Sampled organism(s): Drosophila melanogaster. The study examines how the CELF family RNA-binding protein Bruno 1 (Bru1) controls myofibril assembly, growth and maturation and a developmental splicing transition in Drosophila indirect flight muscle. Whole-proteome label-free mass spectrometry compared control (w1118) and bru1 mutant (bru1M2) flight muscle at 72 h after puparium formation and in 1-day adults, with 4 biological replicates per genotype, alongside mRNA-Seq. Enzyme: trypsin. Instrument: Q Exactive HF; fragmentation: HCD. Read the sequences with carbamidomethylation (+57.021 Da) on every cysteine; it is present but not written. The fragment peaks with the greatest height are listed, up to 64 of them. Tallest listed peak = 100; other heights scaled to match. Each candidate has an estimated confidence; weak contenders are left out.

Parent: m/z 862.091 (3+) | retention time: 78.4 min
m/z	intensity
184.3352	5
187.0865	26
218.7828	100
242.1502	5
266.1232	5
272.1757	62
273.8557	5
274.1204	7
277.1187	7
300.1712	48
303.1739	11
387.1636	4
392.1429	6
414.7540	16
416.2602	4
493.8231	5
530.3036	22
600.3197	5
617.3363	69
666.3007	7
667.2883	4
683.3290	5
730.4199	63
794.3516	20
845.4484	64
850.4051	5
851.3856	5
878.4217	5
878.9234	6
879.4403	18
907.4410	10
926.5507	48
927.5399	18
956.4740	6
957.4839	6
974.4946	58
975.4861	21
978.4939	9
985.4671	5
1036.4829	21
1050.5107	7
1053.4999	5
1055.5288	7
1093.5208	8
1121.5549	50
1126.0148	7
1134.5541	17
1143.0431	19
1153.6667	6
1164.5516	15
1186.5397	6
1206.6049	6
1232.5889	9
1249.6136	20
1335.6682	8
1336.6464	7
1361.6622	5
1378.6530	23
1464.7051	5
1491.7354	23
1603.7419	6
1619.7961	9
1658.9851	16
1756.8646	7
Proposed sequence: LWWDNLHQLEQFEDLSNIQR
P(correct): 99%
Other candidates: none
Mods: none
Calculated monoisotopic mass: 2583.2506 Da
Share of listed intensity explained: 58%
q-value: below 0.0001
Measured neutral mass: 2583.251 Da
Residues the ladder does not order: L1-W2, W3-L6, Q19-R20
Peak identities:
184.3352	5	?
187.0865	26	?
218.7828	100	?
242.1502	5	int(QL)
266.1232	5	int(HQ)
272.1757	62	a2
273.8557	5	?
274.1204	7	?
277.1187	7	int(FE)
300.1712	48	b2
303.1739	11	y2
387.1636	4	?
392.1429	6	int(FED)
414.7540	16	?
416.2602	4	y3
493.8231	5	?
530.3036	22	y4
600.3197	5	y5-NH3
617.3363	69	y5
666.3007	7	?
667.2883	4	?
683.3290	5	?
730.4199	63	y6
794.3516	20	?
845.4484	64	y7
850.4051	5	?
851.3856	5	?
878.4217	5	?
878.9234	6	y14^2
879.4403	18	?
907.4410	10	?
926.5507	48	?
927.5399	18	?
956.4740	6	y8-H2O
957.4839	6	y8-H2O M+1
974.4946	58	y8
975.4861	21	?
978.4939	9	?
985.4671	5	?
1036.4829	21	?
1050.5107	7	?
1053.4999	5	?
1055.5288	7	?
1093.5208	8	b8
1121.5549	50	y9
1126.0148	7	?
1134.5541	17	y18-NH3^2
1143.0431	19	y18^2
1153.6667	6	?
1164.5516	15	?
1186.5397	6	?
1206.6049	6	b9
1232.5889	9	y10-NH3
1249.6136	20	y10
1335.6682	8	b10
1336.6464	7	?
1361.6622	5	?
1378.6530	23	y11
1464.7051	5	?
1491.7354	23	y12
1603.7419	6	?
1619.7961	9	y13
1658.9851	16	?
1756.8646	7	y14